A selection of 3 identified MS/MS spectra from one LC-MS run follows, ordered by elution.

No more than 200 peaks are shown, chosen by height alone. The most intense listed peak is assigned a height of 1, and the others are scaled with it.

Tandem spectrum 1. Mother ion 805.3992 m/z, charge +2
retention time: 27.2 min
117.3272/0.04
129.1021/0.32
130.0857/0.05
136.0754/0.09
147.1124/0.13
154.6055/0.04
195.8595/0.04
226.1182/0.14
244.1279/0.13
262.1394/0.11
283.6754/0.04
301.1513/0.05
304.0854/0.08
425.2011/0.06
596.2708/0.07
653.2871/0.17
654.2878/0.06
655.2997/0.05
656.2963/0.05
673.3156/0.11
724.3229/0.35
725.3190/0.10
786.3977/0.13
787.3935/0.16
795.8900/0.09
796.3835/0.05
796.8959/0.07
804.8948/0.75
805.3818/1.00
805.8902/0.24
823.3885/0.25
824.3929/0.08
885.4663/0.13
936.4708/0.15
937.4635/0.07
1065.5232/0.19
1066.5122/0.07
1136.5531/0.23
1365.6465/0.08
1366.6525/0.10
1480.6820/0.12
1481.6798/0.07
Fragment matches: 129.1021 is y1-H2O | 130.0857 is y1-NH3 | 136.0754 is immonium Y | 147.1124 is y1 | 226.1182 is b2-H2O | 244.1279 is b2 | 262.1394 is y2 | 301.1513 is int(TQA) | 425.2011 is y3 | 596.2708 is y5 | 653.2871 is y6 | 654.2878 is y6+i | 655.2997 is b6-H2O | 673.3156 is b6 | 724.3229 is y7 | 786.3977 is b7 | 795.8900 is precursor-H2O(2+) | 804.8948 is precursor(2+) | 823.3885 is y8 | 824.3929 is y8+i | 885.4663 is b8 | 936.4708 is y9 | 1065.5232 is y10 | 1136.5531 is y11 | 1365.6465 is y13 | 1366.6525 is y13+i | 1480.6820 is y14 | 1481.6798 is y14+i
First choice: KDTQAEIVAGGNYDK via the M+1 peak
Match confidence: 99%
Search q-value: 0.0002

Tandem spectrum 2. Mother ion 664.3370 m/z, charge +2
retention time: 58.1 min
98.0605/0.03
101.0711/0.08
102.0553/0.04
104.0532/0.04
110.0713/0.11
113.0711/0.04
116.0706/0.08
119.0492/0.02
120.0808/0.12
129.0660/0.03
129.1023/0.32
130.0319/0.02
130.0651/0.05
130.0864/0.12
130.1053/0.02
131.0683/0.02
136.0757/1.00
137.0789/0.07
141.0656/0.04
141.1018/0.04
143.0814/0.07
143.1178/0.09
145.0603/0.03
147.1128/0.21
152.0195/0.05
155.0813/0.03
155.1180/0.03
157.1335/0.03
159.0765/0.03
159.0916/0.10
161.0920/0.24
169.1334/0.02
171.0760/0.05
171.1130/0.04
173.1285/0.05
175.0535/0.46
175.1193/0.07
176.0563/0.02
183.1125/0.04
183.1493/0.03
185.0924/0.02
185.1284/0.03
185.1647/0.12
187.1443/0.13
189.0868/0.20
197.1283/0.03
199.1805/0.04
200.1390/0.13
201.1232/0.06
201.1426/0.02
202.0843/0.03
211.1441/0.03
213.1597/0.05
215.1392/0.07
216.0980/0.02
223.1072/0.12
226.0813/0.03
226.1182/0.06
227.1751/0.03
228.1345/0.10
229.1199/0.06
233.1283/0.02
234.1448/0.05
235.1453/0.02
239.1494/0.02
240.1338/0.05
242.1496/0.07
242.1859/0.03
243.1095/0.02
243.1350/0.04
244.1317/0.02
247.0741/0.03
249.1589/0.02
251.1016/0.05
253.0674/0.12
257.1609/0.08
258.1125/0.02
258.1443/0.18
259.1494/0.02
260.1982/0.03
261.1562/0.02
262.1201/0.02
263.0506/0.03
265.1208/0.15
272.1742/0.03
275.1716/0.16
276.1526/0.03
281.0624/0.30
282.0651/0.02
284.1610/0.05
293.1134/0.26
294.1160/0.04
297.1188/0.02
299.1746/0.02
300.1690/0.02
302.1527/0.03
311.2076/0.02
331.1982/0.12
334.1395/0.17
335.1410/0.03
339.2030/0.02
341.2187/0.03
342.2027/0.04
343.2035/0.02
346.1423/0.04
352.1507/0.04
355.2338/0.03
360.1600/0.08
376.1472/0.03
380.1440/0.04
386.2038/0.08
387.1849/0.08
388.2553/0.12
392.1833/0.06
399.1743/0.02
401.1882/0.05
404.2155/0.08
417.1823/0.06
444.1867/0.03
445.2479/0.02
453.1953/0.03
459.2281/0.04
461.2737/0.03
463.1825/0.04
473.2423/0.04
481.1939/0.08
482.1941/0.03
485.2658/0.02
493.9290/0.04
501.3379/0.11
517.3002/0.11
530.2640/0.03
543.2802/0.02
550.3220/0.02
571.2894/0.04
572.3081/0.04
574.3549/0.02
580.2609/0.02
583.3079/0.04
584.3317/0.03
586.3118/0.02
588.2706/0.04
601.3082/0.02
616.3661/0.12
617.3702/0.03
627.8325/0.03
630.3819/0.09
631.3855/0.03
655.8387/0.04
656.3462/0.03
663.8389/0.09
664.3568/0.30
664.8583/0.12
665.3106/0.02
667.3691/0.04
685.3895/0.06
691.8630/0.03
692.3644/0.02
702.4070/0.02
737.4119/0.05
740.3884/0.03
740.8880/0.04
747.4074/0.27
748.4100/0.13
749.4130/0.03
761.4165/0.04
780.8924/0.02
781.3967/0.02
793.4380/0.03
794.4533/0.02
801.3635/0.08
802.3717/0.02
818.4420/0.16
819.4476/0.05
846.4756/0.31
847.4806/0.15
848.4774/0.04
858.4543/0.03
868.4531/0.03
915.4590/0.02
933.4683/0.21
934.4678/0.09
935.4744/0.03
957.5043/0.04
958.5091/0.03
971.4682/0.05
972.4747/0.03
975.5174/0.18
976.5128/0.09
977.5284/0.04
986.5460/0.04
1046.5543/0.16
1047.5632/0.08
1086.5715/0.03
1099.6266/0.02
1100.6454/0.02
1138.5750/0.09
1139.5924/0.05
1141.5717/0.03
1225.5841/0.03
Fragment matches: 101.0711 is immonium Q | 102.0553 is immonium E | 104.0532 is immonium M | 129.1023 is y1-H2O | 130.0864 is y1-NH3 | 136.0757 is immonium Y | 137.0789 is immonium Y+i | 147.1128 is y1 | 161.0920 is a2 | 171.0760 is b2-H2O | 189.0868 is b2 | 257.1609 is y2-H2O | 258.1443 is y2-NH3 | 259.1494 is y2-NH3+i | 275.1716 is y2 | 334.1395 is b3-H2O | 335.1410 is b3-H2O+i | 342.2027 is int(DLI) | 346.1423 is int(VMD) | 352.1507 is b3 | 355.2338 is int(LIQ) | 360.1600 is int(EVM) | 380.1440 is int(SYE) | 388.2553 is y3 | 392.1833 is int(YEV) | 453.1953 is a4 | 459.2281 is int(VMDL) | 463.1825 is b4-H2O | 473.2423 is int(MDLI) | 481.1939 is b4 | 482.1941 is b4+i | 501.3379 is y4 | 580.2609 is b5 | 616.3661 is y5 | 617.3702 is y5+i | 663.8389 is precursor(2+) | 747.4074 is y6 | 748.4100 is y6+i | 749.4130 is y6+2i | 846.4756 is y7 | 847.4806 is y7+i | 848.4774 is y7+2i | 957.5043 is y8-H2O | 958.5091 is y8-H2O+i | 975.5174 is y8 | 976.5128 is y8+i | 1138.5750 is y9
First choice: TSYEVMDLIQK via the M+1 peak
Match confidence: 99%
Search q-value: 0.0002

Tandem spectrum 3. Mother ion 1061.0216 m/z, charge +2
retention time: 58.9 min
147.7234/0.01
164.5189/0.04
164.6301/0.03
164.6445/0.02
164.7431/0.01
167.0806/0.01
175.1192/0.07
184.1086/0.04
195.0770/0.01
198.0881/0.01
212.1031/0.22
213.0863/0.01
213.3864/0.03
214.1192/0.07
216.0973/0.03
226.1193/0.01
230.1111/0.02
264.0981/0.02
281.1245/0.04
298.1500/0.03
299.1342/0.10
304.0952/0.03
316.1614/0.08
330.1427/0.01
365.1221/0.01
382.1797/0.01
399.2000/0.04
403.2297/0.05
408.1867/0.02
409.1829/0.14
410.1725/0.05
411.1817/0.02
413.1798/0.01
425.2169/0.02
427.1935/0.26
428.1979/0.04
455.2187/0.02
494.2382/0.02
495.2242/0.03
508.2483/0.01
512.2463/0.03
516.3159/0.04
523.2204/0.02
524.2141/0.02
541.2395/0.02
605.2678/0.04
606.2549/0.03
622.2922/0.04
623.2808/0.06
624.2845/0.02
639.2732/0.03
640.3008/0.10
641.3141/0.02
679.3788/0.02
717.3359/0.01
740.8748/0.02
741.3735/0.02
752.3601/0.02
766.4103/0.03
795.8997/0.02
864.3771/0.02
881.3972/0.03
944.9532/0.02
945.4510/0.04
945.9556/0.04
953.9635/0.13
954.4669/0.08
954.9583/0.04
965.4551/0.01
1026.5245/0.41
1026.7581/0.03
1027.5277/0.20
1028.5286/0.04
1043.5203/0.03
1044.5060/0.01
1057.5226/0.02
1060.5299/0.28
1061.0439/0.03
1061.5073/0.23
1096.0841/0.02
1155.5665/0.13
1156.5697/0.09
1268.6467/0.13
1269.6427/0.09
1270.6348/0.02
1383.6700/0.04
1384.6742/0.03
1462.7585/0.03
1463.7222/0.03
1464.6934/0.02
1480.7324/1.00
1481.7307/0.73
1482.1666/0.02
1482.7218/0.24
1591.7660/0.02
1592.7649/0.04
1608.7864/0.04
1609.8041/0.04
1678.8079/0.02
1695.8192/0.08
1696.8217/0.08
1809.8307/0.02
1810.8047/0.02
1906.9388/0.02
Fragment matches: 175.1192 is y1 | 184.1086 is int(NP-CO) | 198.0881 is int(SQ-H2O) | 212.1031 is int(NP) | 213.0863 is int(PD) | 214.1192 is b2 | 216.0973 is int(SQ) | 226.1193 is int(QP) | 281.1245 is int(PNS-H2O) | 299.1342 is int(PNS) | 330.1427 is int(NSQ) | 403.2297 is y3 | 408.1867 is b4-NH3 | 413.1798 is int(NPNS) | 425.2169 is b4 | 427.1935 is int(PNSQ) | 428.1979 is int(PNSQ)+i | 494.2382 is b5-H2O | 495.2242 is b5-NH3 | 512.2463 is b5 | 516.3159 is y4 | 622.2922 is b6-H2O | 623.2808 is b6-NH3 | 624.2845 is b6-NH3+i | 639.2732 is int(PNSQPD) | 640.3008 is b6 | 679.3788 is y5 | 740.8748 is y12(2+) | 741.3735 is y12(2+)+i | 766.4103 is y6 | 795.8997 is y13-H2O(2+) | 944.9532 is y16-H2O(2+) | 945.4510 is y16-NH3(2+) | 945.9556 is y16-NH3(2+)+i | 953.9635 is y16(2+) | 954.4669 is y16(2+)+i | 965.4551 is b9 | 1026.5245 is y8 | 1027.5277 is y8+i | 1028.5286 is y8+2i | 1155.5665 is y9 | 1156.5697 is y9+i | 1268.6467 is y10 | 1269.6427 is y10+i | 1383.6700 is y11 | 1384.6742 is y11+i | 1463.7222 is y12-NH3 | 1480.7324 is y12 | 1481.7307 is y12+i | 1482.7218 is y12+2i | 1591.7660 is y13-NH3 | 1592.7649 is y13-NH3+i | 1608.7864 is y13 | 1678.8079 is y14-NH3 | 1695.8192 is y14 | 1696.8217 is y14+i | 1906.9388 is y16
First choice: VNPNSQPDLEPYSYIVER via the M+1 peak
Match confidence: 99%
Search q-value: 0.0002

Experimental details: The analysed material came from Maribacter sp. MAR_2009_72. Digest: trypsin. Run on Q Exactive HF, fragmented with HCD.